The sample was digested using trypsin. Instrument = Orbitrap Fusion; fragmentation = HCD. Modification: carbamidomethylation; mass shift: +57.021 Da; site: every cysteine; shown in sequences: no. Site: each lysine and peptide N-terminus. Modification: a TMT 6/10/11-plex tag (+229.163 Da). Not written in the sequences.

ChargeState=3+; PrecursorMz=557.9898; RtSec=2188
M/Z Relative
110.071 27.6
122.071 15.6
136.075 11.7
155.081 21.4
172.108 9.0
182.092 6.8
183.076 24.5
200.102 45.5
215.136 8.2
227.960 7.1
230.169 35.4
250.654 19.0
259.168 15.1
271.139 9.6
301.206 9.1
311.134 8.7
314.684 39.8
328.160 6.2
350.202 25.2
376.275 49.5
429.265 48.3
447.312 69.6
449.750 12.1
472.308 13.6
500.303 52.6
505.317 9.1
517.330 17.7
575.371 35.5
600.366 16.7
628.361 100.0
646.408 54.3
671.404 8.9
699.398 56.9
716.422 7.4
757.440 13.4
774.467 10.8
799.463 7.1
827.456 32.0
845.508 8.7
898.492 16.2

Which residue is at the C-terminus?
Q, glutamine.

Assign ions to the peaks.
  575.371 y3
  646.408 y4
  774.467 y5
  845.508 y6
  301.206 b1
  429.265 b2
  500.303 b3
  628.361 b4
  699.398 b5
  827.456 b6
  898.492 b7
  200.102 y2-H2O
  757.440 y5-NH3
  472.308 a3
  600.366 a4
  671.404 a5
  799.463 a6
  271.139 internal-AQA
  328.160 internal-QAQ
  230.169 tag ion

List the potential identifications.
AQAQAQAQAKAQ, secure

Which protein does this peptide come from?
Glutamate--cysteine ligase (Gclc, Q9W3K5), residues 494 to 505.

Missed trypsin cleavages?
The sequence shows 1: after K10.

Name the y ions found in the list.
y3, y4, y5 and y6.

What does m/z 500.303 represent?
At m/z 500.303 the ion is b3, which denotes the first 3 residues (AQA), charge 1+.